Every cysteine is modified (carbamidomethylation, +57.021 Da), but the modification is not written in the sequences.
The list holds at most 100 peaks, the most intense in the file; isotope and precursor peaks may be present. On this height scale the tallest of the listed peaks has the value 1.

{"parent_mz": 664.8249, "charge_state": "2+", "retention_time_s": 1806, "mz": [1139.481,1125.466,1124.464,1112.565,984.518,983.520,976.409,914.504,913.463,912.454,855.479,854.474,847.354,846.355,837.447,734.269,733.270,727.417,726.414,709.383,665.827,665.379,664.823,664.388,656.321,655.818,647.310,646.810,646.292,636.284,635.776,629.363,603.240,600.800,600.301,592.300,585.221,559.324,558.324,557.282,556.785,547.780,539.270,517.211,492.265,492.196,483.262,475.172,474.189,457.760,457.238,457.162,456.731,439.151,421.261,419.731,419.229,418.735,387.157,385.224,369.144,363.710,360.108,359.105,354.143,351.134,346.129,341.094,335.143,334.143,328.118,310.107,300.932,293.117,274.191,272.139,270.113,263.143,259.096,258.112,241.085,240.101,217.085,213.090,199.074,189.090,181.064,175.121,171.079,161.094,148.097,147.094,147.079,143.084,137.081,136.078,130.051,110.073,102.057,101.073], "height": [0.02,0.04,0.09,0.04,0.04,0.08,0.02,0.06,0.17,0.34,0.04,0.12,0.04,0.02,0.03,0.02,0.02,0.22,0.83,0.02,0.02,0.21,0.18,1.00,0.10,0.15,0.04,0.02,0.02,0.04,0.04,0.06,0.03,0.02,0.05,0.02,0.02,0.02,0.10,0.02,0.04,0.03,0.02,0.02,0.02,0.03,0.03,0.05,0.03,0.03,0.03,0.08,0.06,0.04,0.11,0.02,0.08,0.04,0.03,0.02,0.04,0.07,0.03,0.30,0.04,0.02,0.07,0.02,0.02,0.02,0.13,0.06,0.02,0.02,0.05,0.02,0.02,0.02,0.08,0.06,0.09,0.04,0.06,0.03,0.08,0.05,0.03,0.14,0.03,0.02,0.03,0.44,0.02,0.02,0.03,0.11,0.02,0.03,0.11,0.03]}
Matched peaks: {"101.073": "imm. Q", "102.057": "a1", "110.073": "imm. H", "175.121": "y1", "189.090": "a2", "199.074": "b2-H2O", "217.085": "b2", "240.101": "internal EQ-H2O", "241.085": "internal EE-H2O", "258.112": "internal EQ", "259.096": "internal EE", "274.191": "y2", "328.118": "b3-H2O", "346.129": "b3", "363.710": "y6++", "369.144": "internal EEQ-H2O", "387.157": "internal EEQ", "419.229": "y7-NH3++", "419.731": "y7-NH3++ M+1", "421.261": "y3", "457.162": "b4-H2O", "474.189": "internal SEEQ", "475.172": "b4", "483.262": "y8-H2O++", "492.265": "y8++", "547.780": "y9-H2O++", "556.785": "y9++", "557.282": "y9++ M+1", "558.324": "y4", "559.324": "y4 M+1", "585.221": "b5-H2O", "600.301": "y10++", "600.800": "y10++ M+1", "603.240": "b5", "629.363": "y5", "655.818": "p-H2O++", "656.321": "p-H2O++ M+1", "664.823": "p++", "709.383": "y6-NH3", "726.414": "y6", "727.417": "y6 M+1", "837.447": "y7-NH3", "854.474": "y7", "855.479": "y7 M+1", "983.520": "y8", "984.518": "y8 M+1", "1112.565": "y9"}
Top candidate: ESEEQPAHFVR
Match confidence: confident
Alternative assignments: n/a
Modifications: none; Explained intensity: 49%; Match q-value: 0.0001; Precursor neutral mass: 1327.635 Da; Residues the ladder does not order: none

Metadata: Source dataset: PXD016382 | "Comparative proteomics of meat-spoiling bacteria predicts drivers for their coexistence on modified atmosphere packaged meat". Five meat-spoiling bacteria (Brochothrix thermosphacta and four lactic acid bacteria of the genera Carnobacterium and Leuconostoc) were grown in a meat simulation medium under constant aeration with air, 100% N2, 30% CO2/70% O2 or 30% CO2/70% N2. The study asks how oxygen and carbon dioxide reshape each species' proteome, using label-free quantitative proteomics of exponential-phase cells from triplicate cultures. The sample: material: bacterial cells; medium: meat simulation medium; time: exponential growth phase. Protease: trypsin. Spectra were recorded on Q Exactive HF-X using HCD fragmentation.